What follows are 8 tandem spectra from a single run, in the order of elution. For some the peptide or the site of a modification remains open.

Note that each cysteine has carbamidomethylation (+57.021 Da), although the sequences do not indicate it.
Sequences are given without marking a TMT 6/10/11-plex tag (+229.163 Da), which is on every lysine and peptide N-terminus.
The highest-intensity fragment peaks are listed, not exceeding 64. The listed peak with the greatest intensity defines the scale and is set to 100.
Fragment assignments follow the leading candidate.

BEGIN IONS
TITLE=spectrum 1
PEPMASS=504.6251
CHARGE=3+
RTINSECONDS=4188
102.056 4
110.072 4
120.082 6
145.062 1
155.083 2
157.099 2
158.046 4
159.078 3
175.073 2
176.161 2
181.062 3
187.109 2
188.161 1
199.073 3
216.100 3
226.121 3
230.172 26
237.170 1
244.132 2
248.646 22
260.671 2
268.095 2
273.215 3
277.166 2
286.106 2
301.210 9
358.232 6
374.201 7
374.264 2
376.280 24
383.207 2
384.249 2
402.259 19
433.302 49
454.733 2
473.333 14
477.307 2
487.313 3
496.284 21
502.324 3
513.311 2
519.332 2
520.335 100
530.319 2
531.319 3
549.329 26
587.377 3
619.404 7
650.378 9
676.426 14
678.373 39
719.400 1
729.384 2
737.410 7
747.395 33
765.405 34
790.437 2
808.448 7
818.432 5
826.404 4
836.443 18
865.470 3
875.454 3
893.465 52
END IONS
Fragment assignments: 102.056 is E immonium, 120.082 is F immonium, 145.062 is internal SG, 157.099 is internal GV, 159.078 is internal SA, 187.109 is internal VS, 216.100 is internal SAG, 226.121 is internal GVS-H2O, 230.172 is tag ion, 244.132 is internal GVS, 260.671 is y(3)^2+, 273.215 is a(1), 301.210 is b(1), 374.264 is a(2), 376.280 is y(1), 384.249 is b(2)-H2O, 402.259 is b(2), 433.302 is y(2), 502.324 is y(3)-H2O, 520.335 is y(3), 531.319 is b(3)-H2O, 549.329 is b(3), 619.404 is y(4), 650.378 is a(4), 676.426 is y(5), 678.373 is b(4), 737.410 is a(5), 747.395 is b(5)-H2O, 765.405 is b(5), 808.448 is a(6), 818.432 is b(6)-H2O, 836.443 is b(6), 865.470 is a(7), 875.454 is b(7)-H2O, 893.465 is b(7)
Best match: ATFESAGVSGK
Estimated confidence: almost certain
Bonds covered: 10 of 10
Protein match: Nicotinate-nucleotide--dimethylbenzimidazole phosphoribosyltransferase (cobT, B8G2F3)
Taxon: Desulfitobacterium hafniense
Measured neutral mass: 1510.853 Da
Specificity: one end was not made by the enzyme

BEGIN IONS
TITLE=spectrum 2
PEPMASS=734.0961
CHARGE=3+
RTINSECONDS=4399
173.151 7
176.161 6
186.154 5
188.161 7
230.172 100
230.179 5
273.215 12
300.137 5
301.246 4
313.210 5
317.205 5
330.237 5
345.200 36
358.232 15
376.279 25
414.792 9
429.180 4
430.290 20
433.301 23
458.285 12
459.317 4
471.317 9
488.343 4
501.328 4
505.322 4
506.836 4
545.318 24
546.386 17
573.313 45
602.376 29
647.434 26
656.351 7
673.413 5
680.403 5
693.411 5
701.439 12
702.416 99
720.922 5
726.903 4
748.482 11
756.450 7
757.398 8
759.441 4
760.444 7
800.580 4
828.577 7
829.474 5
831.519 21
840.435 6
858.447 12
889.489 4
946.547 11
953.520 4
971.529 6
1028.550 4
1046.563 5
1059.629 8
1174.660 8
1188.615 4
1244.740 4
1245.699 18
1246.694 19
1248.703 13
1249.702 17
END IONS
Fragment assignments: 230.172 is tag ion, 330.237 is a(1), 358.232 is b(1), 376.279 is y(1), 414.792 is b(3)^2+, 471.317 is b(2), 505.322 is y(2), 506.836 is b(5)^2+, 602.376 is y(3), 673.413 is y(4), 720.922 is b(8)^2+, 760.444 is y(5), 800.580 is a(3), 828.577 is b(3), 889.489 is y(6), 1188.615 is y(8)
Best match: QLKPSPW(ox)ESAPEK
Estimated confidence: about even
Not ruled out: QLKPSP(ox)WESAPEK - less likely
Same sequence; the site is what is uncertain.
Measured neutral mass: 2199.266 Da

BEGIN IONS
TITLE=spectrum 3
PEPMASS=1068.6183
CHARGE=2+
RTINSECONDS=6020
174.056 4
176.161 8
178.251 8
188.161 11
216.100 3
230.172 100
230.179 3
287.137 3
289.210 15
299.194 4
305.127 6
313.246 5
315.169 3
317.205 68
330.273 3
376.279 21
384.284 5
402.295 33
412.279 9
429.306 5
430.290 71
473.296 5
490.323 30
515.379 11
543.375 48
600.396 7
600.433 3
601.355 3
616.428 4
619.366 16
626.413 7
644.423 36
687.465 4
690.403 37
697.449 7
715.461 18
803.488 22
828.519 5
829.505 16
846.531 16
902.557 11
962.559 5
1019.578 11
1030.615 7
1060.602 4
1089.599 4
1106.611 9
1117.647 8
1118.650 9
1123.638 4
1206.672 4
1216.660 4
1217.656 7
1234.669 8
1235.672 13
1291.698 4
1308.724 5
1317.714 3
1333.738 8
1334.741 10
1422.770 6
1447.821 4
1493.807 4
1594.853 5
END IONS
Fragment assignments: 216.100 is internal SQ, 230.172 is tag ion, 287.137 is internal TAN, 289.210 is a(1), 305.127 is internal NW(kyn), 315.169 is internal SQV, 317.205 is b(1), 376.279 is y(1), 402.295 is a(2), 412.279 is b(2)-H2O, 430.290 is b(2), 473.296 is y(2)-NH3, 490.323 is y(2), 515.379 is a(3), 543.375 is b(3), 601.355 is y(3)-H2O, 616.428 is a(4), 619.366 is y(3), 626.413 is b(4)-H2O, 644.423 is b(4), 687.465 is a(5), 690.403 is y(4), 697.449 is b(5)-H2O, 715.461 is b(5), 803.488 is y(5), 829.505 is b(6), 902.557 is y(6), 1019.578 is b(7), 1030.615 is y(7), 1106.611 is b(8), 1117.647 is y(8), 1118.650 is y(8) M+1, 1206.672 is a(9), 1216.660 is b(9)-H2O, 1217.656 is b(9)-NH3, 1234.669 is b(9), 1333.738 is b(10), 1334.741 is b(10) M+1
Best match: SIITANW(kyn)SQVIAENK
Estimated confidence: highly likely
Bonds covered: 14 of 14
Protein match: Trigger factor domain protein (Dhaf_0732, B8FW10)
Taxon: Desulfitobacterium hafniense
Measured neutral mass: 2135.222 Da

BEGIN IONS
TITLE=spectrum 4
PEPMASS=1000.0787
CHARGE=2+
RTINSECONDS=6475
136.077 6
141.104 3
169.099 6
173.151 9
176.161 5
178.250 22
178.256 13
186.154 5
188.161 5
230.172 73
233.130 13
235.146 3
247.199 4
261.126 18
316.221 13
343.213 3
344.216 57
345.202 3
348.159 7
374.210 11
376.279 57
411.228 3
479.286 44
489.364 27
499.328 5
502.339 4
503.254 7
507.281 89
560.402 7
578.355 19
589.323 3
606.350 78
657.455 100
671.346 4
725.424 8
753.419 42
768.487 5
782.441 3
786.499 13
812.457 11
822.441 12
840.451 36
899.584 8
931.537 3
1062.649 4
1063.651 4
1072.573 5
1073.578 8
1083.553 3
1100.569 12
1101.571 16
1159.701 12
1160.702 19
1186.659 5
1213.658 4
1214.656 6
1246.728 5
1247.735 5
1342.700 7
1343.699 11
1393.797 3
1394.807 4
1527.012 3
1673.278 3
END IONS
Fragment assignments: 136.077 is Y immonium, 141.104 is internal PA-CO, 169.099 is internal PA, 230.172 is tag ion, 233.130 is internal PY-CO, 261.126 is internal PY, 316.221 is a(1), 344.216 is b(1), 348.159 is internal SPY, 374.210 is internal PYL, 376.279 is y(1), 411.228 is internal LEPA, 479.286 is a(2), 489.364 is y(2), 503.254 is internal PYLE, 507.281 is b(2), 560.402 is y(3), 578.355 is a(3), 589.323 is b(3)-NH3, 606.350 is b(3), 657.455 is y(4), 671.346 is internal PYLEPA, 725.424 is a(4), 753.419 is b(4), 768.487 is y(5)-H2O, 786.499 is y(5), 812.457 is a(5), 822.441 is b(5)-H2O, 840.451 is b(5), 899.584 is y(6), 1062.649 is y(7), 1063.651 is y(7) M+1, 1072.573 is a(7), 1083.553 is b(7)-NH3, 1100.569 is b(7), 1101.571 is b(7) M+1, 1159.701 is y(8), 1213.658 is b(8), 1246.728 is y(9), 1247.735 is y(9) M+1, 1342.700 is b(9), 1343.699 is b(9) M+1, 1393.797 is y(10), 1394.807 is y(10) M+1
Best match: NYVFSPYLEPAIK
Estimated confidence: almost certain
Bonds covered: 12 of 12
Protein match: Acetamidase/Formamidase (Dhaf_3981, B8FSX8)
Taxon: Desulfitobacterium hafniense
Measured neutral mass: 1998.143 Da
Specificity: one end was not made by the enzyme

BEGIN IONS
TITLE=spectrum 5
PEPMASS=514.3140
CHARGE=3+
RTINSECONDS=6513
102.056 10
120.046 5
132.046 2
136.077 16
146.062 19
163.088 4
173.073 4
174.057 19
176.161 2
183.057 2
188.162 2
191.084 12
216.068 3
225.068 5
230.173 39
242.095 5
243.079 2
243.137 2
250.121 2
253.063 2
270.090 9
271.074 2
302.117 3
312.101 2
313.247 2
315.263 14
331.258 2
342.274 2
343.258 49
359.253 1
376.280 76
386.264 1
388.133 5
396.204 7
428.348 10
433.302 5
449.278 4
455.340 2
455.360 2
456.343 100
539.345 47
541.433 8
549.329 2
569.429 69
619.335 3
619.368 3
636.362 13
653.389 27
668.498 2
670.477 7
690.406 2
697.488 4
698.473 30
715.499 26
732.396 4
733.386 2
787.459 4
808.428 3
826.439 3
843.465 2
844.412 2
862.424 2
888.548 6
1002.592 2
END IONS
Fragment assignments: 102.056 is E immonium, 136.077 is Y immonium, 230.173 is tag ion, 243.137 is internal LE, 315.263 is a(1), 343.258 is b(1), 359.253 is y(1)-NH3, 376.280 is y(1), 428.348 is a(2), 456.343 is b(2), 539.345 is y(2), 541.433 is a(3), 569.429 is b(3), 636.362 is y(3)-NH3, 653.389 is y(3), 670.477 is a(4), 698.473 is b(4), 826.439 is y(4)-NH3, 843.465 is y(4), 888.548 is b(5), 1002.592 is b(6)
Best match: LLLEW(kyn)NYK
Estimated confidence: highly likely
Bonds covered: 7 of 7
Protein match: Trigger factor domain protein (Dhaf_0732, B8FW10)
Taxon: Desulfitobacterium hafniense
Measured neutral mass: 1539.920 Da

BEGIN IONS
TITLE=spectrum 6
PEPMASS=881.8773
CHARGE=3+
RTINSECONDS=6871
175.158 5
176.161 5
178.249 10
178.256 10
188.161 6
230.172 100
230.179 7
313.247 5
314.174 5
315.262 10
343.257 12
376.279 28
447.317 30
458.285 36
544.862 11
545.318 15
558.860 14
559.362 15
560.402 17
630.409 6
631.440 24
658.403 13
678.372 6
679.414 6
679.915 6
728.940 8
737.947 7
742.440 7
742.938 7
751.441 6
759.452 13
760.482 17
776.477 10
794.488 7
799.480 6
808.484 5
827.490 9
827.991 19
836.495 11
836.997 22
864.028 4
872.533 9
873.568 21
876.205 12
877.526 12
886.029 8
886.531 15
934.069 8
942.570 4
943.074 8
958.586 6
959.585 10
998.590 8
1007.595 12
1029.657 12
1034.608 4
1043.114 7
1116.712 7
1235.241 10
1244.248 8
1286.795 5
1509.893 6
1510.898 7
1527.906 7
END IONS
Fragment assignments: 230.172 is tag ion, 314.174 is internal LEA, 315.262 is a(1), 343.257 is b(1), 376.279 is y(1), 447.317 is y(2), 458.285 is b(2), 545.318 is b(3), 558.860 is b(6)^2+, 559.362 is b(6)^2+ M+1, 560.402 is y(3), 630.409 is a(4), 631.440 is y(4), 658.403 is b(4), 679.414 is b(8)^2+, 679.915 is b(8)^2+ M+1, 742.440 is b(10)-H2O^2+, 742.938 is b(10)-H2O^2+ M+1, 751.441 is b(10)^2+, 759.452 is b(5), 760.482 is y(5), 827.490 is b(12)-H2O^2+, 836.495 is b(12)^2+, 836.997 is b(12)^2+ M+1, 873.568 is y(6), 876.205 is precursor-NH3^3+, 886.029 is b(13)^2+, 886.531 is b(13)^2+ M+1, 942.570 is b(14)^2+, 943.074 is b(14)^2+ M+1, 998.590 is b(15)-NH3^2+, 1029.657 is y(8), 1116.712 is b(6), 1286.795 is y(11), 1509.893 is y(13)-H2O, 1510.898 is y(13)-H2O M+1, 1527.906 is y(13)
Best match: LDSLTKP(ox)QGSLGVLEALAK
Estimated confidence: more likely than not
Measured neutral mass: 2642.610 Da

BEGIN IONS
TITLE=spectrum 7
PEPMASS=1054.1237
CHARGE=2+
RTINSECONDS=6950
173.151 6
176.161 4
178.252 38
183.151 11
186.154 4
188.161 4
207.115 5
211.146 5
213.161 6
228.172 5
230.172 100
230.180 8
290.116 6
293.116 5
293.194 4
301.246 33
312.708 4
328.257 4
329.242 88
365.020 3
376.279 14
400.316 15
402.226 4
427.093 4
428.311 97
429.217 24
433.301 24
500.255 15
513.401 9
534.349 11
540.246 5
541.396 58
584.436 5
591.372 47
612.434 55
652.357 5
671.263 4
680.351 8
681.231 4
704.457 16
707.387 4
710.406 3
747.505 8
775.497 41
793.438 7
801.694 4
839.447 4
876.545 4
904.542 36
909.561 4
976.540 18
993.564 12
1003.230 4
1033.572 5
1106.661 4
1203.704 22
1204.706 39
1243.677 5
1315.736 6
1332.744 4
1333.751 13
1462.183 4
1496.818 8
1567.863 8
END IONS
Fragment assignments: 183.151 is internal PI-CO, 211.146 is internal PI, 213.161 is internal VI, 230.172 is tag ion, 290.116 is internal W(diox)A, 293.116 is internal YE, 301.246 is a(1), 329.242 is b(1), 376.279 is y(1), 400.316 is a(2), 428.311 is b(2), 429.217 is internal PIW(diox), 433.301 is y(2), 500.255 is internal PIW(diox)A, 513.401 is a(3), 534.349 is y(3), 541.396 is b(3), 584.436 is a(4), 591.372 is y(4), 612.434 is b(4), 704.457 is y(5), 747.505 is a(5), 775.497 is b(5), 876.545 is a(6), 904.542 is b(6), 976.540 is y(7)-NH3, 993.564 is y(7), 1106.661 is y(8), 1203.704 is y(9), 1332.744 is b(9)
Best match: VVIAYEPIW(diox)AIGTGK
Estimated confidence: highly likely
Bonds covered: 14 of 14
Protein match: Triosephosphate isomerase (tpiA, B8FXW1)
Taxon: Desulfitobacterium hafniense
Measured neutral mass: 2106.233 Da

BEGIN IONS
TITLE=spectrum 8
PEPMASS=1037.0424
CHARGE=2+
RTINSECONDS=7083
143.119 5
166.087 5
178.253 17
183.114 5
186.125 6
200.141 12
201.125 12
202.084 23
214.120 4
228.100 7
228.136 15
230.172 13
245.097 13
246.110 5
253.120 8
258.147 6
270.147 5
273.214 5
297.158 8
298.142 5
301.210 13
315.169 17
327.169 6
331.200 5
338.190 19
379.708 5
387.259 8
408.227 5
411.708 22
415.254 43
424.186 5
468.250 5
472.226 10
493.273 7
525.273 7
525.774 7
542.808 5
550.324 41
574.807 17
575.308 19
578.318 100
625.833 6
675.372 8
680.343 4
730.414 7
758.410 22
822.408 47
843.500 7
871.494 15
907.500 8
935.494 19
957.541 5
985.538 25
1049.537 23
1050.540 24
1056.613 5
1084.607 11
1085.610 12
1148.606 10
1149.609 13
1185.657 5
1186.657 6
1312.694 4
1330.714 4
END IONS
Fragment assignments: 166.087 is y(1), 228.100 is internal TSG-H2O, 230.172 is tag ion, 246.110 is internal TSG, 253.120 is y(2), 258.147 is internal SGL, 273.214 is a(1), 297.158 is internal NVT-H2O, 301.210 is b(1), 315.169 is internal NVT, 387.259 is a(2), 415.254 is b(2), 472.226 is internal PM(ox)IN, 550.324 is a(3), 578.318 is b(3), 675.372 is b(4), 758.410 is b(5)-CH4SO, 822.408 is b(5), 871.494 is b(6)-CH4SO, 907.500 is a(6), 935.494 is b(6), 985.538 is b(7)-CH4SO, 1049.537 is b(7), 1050.540 is b(7) M+1, 1084.607 is b(8)-CH4SO, 1085.610 is b(8)-CH4SO M+1, 1148.606 is b(8), 1149.609 is b(8) M+1, 1185.657 is b(9)-CH4SO, 1186.657 is b(9)-CH4SO M+1
Best match: ANYPM(ox)INVTSGLSNISF
Estimated confidence: almost certain
Bonds covered: 10 of 16
Protein match: Dihydropteroate synthase DHPS (Dhaf_0722, B8FW00)
Taxon: Desulfitobacterium hafniense
Measured neutral mass: 2072.070 Da
Specificity: one end was not made by the enzyme

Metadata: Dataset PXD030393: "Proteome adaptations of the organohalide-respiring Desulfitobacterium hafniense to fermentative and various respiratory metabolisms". Sampled organism(s): Desulfitobacterium hafniense DCB-2. The sample: strain: DCB-2; material: cells; extract: OFF-Gel peptide fraction; fraction: 07. Digest: trypsin. MS/MS on Orbitrap Fusion Lumos, fragmentation by HCD.